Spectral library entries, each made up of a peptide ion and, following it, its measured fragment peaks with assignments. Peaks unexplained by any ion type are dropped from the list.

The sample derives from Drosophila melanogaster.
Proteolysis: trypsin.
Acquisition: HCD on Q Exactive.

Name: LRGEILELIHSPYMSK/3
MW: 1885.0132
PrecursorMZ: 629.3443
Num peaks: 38
102.06 24 imm(E)
104.05 19 imm(M)
110.07 95 imm(H)
127.09 12 b2-NH3++
129.10 100 y1-H2O
130.09 27 y1-NH3
136.08 51 imm(Y)
147.11 31 y1
215.14 10 int EI-CO
216.13 9 y2-H2O
225.10 19 int HS
233.13 10 int PY-CO
234.14 30 y2
243.13 10 int EI
261.12 14 int PY
348.16 13 y3-NH3
365.18 14 y3
416.19 11 y7-H2O++
425.20 18 y7++
456.26 9 b4
569.34 19 b5
587.85 16 b10++
607.29 8 y5-H2O
623.34 7 p-H2O+++
625.30 36 y5
631.37 20 b11++
679.89 8 b12++
682.42 16 b6
712.33 31 y6
761.42 11 b13++
761.93 14 b13++ isotope
811.47 75 b7
831.38 9 y7-H2O
849.39 23 y7
896.56 12 a8
924.55 47 b8
1009.64 17 a9
1037.64 38 b9
Certainty: near certain, 99%

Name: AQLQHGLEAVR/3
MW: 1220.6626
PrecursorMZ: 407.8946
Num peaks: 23
101.07 17 imm(Q)
102.06 9 imm(E)
110.07 77 imm(H)
143.12 11 int GL-CO
158.09 7 y1-NH3
171.11 7 int GL
175.12 48 y1
183.08 31 b2-NH3
195.09 8 int HG
200.10 31 b2
214.16 8 int QL-CO
242.15 10 int QL
274.19 7 y2
300.15 6 int GLE
345.22 27 y3
379.21 6 int LQH
391.22 67 y7++
446.24 14 y8-H2O++
446.74 20 y8-NH3++
474.27 29 y4
567.31 24 y10-NH3++
644.37 100 y6
781.43 53 y7
Certainty: near certain, 99%

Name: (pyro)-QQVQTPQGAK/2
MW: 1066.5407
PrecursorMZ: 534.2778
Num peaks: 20
101.07 20 imm(Q)
129.10 17 y1-H2O
130.09 10 y1-NH3
147.11 20 y1
212.10 28 a2
240.10 94 b2
275.17 31 y3
283.14 10 int PQG
311.17 22 a3
339.17 27 b3
354.18 10 int PQGA
356.19 19 y7-H2O++
386.20 8 y4-NH3
500.28 100 y5
583.32 8 y6-H2O
601.33 55 y6
711.38 11 y7-H2O
712.36 30 y7-NH3
729.39 19 y7
828.45 8 y8
Certainty: near certain, 99%